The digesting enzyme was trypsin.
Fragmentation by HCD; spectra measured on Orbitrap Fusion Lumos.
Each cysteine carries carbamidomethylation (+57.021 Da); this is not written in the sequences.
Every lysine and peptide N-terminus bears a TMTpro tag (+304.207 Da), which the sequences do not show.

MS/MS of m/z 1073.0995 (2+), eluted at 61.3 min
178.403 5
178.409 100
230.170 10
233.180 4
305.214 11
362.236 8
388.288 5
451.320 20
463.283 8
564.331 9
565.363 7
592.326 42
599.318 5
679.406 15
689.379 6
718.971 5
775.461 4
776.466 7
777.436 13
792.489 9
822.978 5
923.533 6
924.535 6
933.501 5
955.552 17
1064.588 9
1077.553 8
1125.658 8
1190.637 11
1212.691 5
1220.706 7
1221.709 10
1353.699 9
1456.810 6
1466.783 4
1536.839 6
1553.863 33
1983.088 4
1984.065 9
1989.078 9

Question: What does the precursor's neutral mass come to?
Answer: 2144.184 Da, i.e. (m/z − 1.00728) × 2.

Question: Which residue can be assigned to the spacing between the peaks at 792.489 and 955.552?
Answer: Delta = 163.063; match: tyrosine (Y) (residue mass 163.063).

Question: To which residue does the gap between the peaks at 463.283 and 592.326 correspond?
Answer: Gap of 129.043 observed, consistent with residue mass 129.043 for glutamate (E).

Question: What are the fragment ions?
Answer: 305.214 whole tag, 362.236 b1, 451.320 y1, 463.283 b2, 564.331 a3, 565.363 y2, 592.326 b3, 599.318 int PPFSGI, 679.406 y3, 689.379 b4, 775.461 y4-NH3, 777.436 y11^2, 792.489 y4, 933.501 b6, 955.552 y5, 1064.588 p-NH3^2, 1077.553 b8, 1125.658 y7, 1190.637 b9, 1212.691 y8, 1353.699 b10, 1456.810 y10, 1466.783 b11, 1536.839 y11-NH3, 1553.863 y11

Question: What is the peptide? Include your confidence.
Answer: GTEPPFSGIYLNNK
Confidence: very strong

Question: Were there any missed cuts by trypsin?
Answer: It has none.

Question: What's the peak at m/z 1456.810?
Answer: The identity of the m/z 1456.810 peak is y10: the last 10 residues (PFSGIYLNNK), charge 1+.